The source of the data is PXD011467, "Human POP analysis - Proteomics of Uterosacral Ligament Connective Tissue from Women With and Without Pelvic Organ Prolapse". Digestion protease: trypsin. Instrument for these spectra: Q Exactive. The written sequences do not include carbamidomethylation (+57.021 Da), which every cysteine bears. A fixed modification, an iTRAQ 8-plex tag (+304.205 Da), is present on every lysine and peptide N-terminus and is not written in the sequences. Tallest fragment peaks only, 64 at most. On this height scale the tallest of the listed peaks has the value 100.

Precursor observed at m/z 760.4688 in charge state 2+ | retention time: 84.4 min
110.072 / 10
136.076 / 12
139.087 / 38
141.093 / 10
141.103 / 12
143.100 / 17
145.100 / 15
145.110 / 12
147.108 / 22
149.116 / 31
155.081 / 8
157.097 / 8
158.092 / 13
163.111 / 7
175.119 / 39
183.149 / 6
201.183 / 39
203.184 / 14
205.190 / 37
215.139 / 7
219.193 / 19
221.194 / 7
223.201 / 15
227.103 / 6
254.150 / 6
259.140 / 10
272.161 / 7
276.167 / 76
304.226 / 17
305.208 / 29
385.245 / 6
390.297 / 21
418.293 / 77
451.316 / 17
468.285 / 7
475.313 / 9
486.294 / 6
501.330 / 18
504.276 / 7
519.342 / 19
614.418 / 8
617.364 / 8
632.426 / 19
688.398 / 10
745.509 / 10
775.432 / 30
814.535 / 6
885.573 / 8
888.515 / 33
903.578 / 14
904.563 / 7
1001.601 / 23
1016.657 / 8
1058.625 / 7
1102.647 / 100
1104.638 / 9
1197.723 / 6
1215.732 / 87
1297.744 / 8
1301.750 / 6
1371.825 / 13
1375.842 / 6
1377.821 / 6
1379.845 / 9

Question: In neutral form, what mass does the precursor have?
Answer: Result 1518.923 Da; calc: (m/z − 1.00728) × 2.

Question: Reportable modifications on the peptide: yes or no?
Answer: The answer is no.

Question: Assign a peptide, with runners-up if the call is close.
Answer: ITLLSALVETR, probability 0.99

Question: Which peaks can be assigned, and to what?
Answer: 158.092 y1-NH3 | 175.119 y1 | 215.139 int TL | 254.150 int LSA-H2O | 259.140 y2-NH3 | 272.161 int LSA | 276.167 y2 | 385.245 int LLSA | 390.297 a1 | 418.293 b1 | 501.330 b2-H2O | 504.276 y4 | 519.342 b2 | 614.418 b3-H2O | 617.364 y5 | 632.426 b3 | 688.398 y6 | 745.509 b4 | 775.432 y7 | 814.535 b5-H2O | 885.573 b6-H2O | 888.515 y8 | 903.578 b6 | 1001.601 y9 | 1016.657 b7 | 1102.647 y10

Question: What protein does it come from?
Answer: Alpha-1-antichymotrypsin (SERPINA3, P01011), residues 380 to 390.

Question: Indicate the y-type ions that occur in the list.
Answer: y1, y2, y4, y5, y6, y7, y8, y9 and y10.